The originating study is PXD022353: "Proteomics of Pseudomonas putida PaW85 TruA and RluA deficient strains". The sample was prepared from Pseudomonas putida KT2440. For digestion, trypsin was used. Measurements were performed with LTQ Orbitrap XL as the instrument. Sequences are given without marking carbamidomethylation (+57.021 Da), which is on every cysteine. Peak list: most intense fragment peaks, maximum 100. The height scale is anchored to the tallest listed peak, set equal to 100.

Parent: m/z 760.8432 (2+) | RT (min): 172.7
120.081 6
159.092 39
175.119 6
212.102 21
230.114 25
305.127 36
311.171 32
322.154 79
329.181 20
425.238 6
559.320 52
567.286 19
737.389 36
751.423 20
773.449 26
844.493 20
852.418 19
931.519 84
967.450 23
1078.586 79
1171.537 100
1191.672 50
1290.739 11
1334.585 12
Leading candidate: WYGFDDGIYSAAR
Chance of being right: 0.99
Alternative assignments: none close
PTMs: none | Chemical formula: C71H93N17O21 | Mass error: -0.9 ppm | Matched intensity: 41% | Protein's organism: Pseudomonas putida | Order not fixed by the main ion series: G3-F4, G7-I8, Y9-A12
Peaks accounted for:
* 120.081 = immonium F
* 159.092 = immonium W
* 175.119 = y(1)
* 322.154 = a(2)
* 567.286 = y(5)
* 737.389 = y(7)
* 852.418 = y(8)
* 967.450 = y(9)
* 1171.537 = y(11)
* 1334.585 = y(12)
Another precursor seems to contribute: QTVLFSATLPSSIR/2 at m/z 760.43, with b(2) 230.114, b(3) 329.181, y(5) 559.320, y(7) 773.449, y(9) 931.519, y(10) 1078.586, y(11) 1191.672, y(12) 1290.739